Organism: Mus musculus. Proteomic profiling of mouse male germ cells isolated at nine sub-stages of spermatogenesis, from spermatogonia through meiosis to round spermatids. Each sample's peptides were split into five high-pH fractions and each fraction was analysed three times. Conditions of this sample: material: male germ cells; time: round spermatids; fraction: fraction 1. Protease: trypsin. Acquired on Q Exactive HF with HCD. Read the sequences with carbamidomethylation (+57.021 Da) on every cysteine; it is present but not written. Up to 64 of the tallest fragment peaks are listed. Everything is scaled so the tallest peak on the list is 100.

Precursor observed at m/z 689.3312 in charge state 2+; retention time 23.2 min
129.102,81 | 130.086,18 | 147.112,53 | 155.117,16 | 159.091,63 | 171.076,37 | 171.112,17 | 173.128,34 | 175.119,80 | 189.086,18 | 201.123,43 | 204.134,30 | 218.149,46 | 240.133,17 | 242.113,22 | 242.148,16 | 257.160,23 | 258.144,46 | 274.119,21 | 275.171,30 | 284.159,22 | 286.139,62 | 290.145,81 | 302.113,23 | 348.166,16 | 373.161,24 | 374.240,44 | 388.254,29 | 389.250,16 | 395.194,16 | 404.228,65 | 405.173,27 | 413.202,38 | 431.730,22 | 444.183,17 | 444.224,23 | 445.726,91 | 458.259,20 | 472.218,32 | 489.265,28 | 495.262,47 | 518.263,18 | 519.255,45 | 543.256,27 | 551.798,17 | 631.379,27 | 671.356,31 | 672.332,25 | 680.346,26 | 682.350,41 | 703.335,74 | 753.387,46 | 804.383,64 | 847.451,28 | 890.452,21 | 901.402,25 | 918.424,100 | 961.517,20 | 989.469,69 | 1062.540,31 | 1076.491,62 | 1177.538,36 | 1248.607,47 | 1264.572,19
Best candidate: LSTSANTGQIDDR
Confidence: 99%
Alternative assignments: n/a
Precursor mass error: -3.9 ppm
Backbone bonds with an ion: 10 of 12
From protein: Solute carrier family 41 member 3 (Slc41a3, Q921R8)
Species: Mus musculus
Precursor neutral mass: 1376.648 Da
Order not shown by the fragments: G8-I10
Fragment ions:
y(1)	175.119
y(2)	290.145
y(3)	405.173
y(6)	703.335
y(7)	804.383
y(8)	918.424
y(9)	989.469
y(10)	1076.491
y(11)	1177.538
y(12)	1264.572
b(2)	201.123
y(8)-NH3	901.402
b(3)-H2O	284.159
a(2)	173.128